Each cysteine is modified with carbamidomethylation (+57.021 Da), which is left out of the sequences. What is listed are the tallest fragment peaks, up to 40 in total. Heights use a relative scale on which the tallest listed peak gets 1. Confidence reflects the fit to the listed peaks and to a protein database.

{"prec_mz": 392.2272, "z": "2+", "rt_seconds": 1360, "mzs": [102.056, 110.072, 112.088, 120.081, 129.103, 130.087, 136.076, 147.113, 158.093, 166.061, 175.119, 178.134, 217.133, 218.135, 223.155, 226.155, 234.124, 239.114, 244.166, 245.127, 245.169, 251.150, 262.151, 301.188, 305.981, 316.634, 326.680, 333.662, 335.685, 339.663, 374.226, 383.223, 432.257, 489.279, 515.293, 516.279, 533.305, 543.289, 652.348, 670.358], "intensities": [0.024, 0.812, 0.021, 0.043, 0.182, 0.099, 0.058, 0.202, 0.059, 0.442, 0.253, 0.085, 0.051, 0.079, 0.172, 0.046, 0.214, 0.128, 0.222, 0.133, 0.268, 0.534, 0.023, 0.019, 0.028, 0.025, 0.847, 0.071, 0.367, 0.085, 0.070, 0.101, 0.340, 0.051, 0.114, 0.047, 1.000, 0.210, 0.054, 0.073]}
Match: IHTGLSR
Reliability: confident, 99%
Precursor error: -0.0 ppm; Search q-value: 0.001; Protein match: 2-oxoglutarate dehydrogenase-like, mitochondrial (OGDHL, Q9ULD0); Position in protein: 618-624; Protein's organism: Homo sapiens; Observed mass: 782.440 Da; Order taken from the database: G4-L5
What each peak is:
mz,ion
110.072,Imm-H
112.088,Imm-R-NH3
158.093,y1-NH3
175.119,y1
223.155,a2
239.114,internal HT
245.127,y2-NH3
251.150,b2
262.151,y2
326.680,y6-H2O++
335.685,y6++
383.223,precursor-H2O++
432.257,y4
515.293,y5-H2O
516.279,y5-NH3
533.305,y5
652.348,y6-H2O
670.358,y6

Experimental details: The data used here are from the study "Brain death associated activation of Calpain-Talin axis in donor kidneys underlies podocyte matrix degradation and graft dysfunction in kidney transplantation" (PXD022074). Sample species: Homo sapiens. Experimental condition: run type: fraction series; material: kidney cortex biopsy, pooled; fraction: gel slice 10. The enzyme used for digestion was trypsin. Instrument for these spectra: Q Exactive HF.